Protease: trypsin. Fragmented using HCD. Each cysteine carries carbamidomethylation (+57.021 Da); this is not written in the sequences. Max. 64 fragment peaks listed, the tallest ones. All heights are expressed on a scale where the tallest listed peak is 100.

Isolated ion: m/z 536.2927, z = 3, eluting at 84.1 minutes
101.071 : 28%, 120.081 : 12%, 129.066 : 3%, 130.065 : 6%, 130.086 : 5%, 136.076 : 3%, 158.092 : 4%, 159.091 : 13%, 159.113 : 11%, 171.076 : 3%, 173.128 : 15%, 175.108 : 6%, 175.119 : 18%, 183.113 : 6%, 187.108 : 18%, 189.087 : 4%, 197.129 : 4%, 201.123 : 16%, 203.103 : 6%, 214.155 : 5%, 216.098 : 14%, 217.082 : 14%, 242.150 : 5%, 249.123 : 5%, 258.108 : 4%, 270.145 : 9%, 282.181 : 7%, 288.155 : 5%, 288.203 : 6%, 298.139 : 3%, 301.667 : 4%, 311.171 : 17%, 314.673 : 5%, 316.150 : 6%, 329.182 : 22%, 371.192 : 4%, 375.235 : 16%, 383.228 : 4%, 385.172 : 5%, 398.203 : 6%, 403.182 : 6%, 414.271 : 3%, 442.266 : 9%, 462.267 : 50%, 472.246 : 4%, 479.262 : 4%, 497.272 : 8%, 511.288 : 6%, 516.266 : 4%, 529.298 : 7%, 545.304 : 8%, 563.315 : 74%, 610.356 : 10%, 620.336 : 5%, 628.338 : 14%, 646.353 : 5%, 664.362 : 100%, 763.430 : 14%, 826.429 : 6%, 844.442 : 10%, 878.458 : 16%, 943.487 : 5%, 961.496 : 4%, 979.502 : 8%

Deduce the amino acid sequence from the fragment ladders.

From precursor m/z 536.2927 and charge 3+, the neutral mass comes to 1605.856 Da.

y series, read from the C-terminus, starting from water plus a proton (19.018):
y1 175.119: +156.101 = R
y2 288.203: +113.084 = L/I
y3 375.235: +87.032 = S
y4 462.267: +87.032 = S
y5 563.315: +101.048 = T
y6 664.362: +101.047 = T
y7 763.430: +99.068 = V
y8 878.458: +115.028 = D
y9 979.502: +101.044 = T
Beyond the last y ion, up to the whole peptide (MH+): 627.36 = residues left unassigned

Series: b; read from: N-terminus; start: a proton (1.007):
b2 201.123: +200.116 = possibly L/I + S, or T + V (order not shown)
b3 329.182: +128.059 = Q
b4 442.266: +113.084 = L/I
b5 529.298: +87.032 = S
b ion 844.442: +315.144 = residues left unassigned

Joining the ladders at b 529.298 and y 979.502: 99.07 = V

Sequence with mass gaps: <200.116>QLSVTDVTTSSLR. L is written for L/I.

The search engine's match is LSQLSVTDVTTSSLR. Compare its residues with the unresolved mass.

LS weighs 200.116, for the gap of 200.116.
Total: 1605.857 Da calculated, 1605.856 Da from the precursor.

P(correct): 99%
What each peak is: Imm-Q (101.071), y1-NH3 (158.092), internal SV-CO (159.113), internal TS-H2O (171.076), a2 (173.128), internal TT-CO (175.108), y1 (175.119), b2-H2O (183.113), internal SV (187.108), internal TS (189.087), b2 (201.123), internal TT (203.103), internal QL-CO (214.155), internal SQ (216.098), internal TD (217.082), internal QL (242.150), internal SVT-H2O (270.145), internal SVT (288.155), y2 (288.203), internal VTD-H2O (298.139), b3-H2O (311.171), internal VTD (316.150), b3 (329.182), y3 (375.235), internal SVTD (403.182), a4 (414.271), b4 (442.266), y4 (462.267), b5-H2O (511.288), b5 (529.298), y5-H2O (545.304), y5 (563.315), b6-H2O (610.356), y6-H2O (646.353), y6 (664.362), y7 (763.430), b8-H2O (826.429), b8 (844.442), y8 (878.458), y9-H2O (961.496), y9 (979.502)